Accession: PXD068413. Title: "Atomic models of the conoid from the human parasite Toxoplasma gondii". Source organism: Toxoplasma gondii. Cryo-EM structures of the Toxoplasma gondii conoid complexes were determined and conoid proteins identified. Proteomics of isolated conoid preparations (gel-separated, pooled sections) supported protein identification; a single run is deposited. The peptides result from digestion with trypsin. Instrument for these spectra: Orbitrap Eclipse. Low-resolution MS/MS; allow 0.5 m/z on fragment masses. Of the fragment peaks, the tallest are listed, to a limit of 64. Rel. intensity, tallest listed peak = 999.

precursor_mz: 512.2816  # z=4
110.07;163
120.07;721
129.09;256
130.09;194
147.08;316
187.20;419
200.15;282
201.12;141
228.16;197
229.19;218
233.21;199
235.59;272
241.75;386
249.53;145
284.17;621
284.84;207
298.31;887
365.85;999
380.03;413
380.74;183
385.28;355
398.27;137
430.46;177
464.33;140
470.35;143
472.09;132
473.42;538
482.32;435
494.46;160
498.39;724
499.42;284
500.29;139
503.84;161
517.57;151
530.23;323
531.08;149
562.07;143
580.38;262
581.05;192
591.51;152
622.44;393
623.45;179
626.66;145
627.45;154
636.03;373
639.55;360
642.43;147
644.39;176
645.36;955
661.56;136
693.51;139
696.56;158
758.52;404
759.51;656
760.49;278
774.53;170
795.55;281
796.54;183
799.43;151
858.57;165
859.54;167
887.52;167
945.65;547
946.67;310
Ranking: {"LDRLPYETISVHSQFLK": "99%"}
Theoretical neutral mass: 2045.0946 Da
Mass error: +1.3 ppm
Matched intensity: 46%
Protein: Uncharacterized protein (TGME49_314080, A0A125YNQ9)
Protein positions: 160-176
Order not fixed by the main ion series: L1-D2, S13-L16
Annotation:
110.07;163 <imm. H>
120.07;721 <imm. F>
129.09;256 <?>
130.09;194 <?>
147.08;316 <y1>
187.20;419 <?>
200.15;282 <?>
201.12;141 <?>
228.16;197 <?>
229.19;218 <b2>
233.21;199 <?>
235.59;272 <?>
241.75;386 <?>
249.53;145 <?>
284.17;621 <?>
284.84;207 <?>
298.31;887 <b5 2+>
365.85;999 <?>
380.03;413 <b6 2+>
380.74;183 <?>
385.28;355 <b3>
398.27;137 <?>
430.46;177 <?>
464.33;140 <?>
470.35;143 <?>
472.09;132 <?>
473.42;538 <y8 2+>
482.32;435 <?>
494.46;160 <?>
498.39;724 <b4>
499.42;284 <b4 iso1>
500.29;139 <?>
503.84;161 <?>
517.57;151 <?>
530.23;323 <y9 2+>
531.08;149 <?>
562.07;143 <?>
580.38;262 <y10 2+>
581.05;192 <?>
591.51;152 <?>
622.44;393 <y5>
623.45;179 <y5 iso1>
626.66;145 <?>
627.45;154 <?>
636.03;373 <?>
639.55;360 <?>
642.43;147 <?>
644.39;176 <b11 2+>
645.36;955 <?>
661.56;136 <?>
693.51;139 <?>
696.56;158 <?>
758.52;404 <b6>
759.51;656 <y6>
760.49;278 <y6 iso1>
774.53;170 <?>
795.55;281 <?>
796.54;183 <?>
799.43;151 <?>
858.57;165 <y7>
859.54;167 <a7>
887.52;167 <b7>
945.65;547 <y8>
946.67;310 <y8 iso1>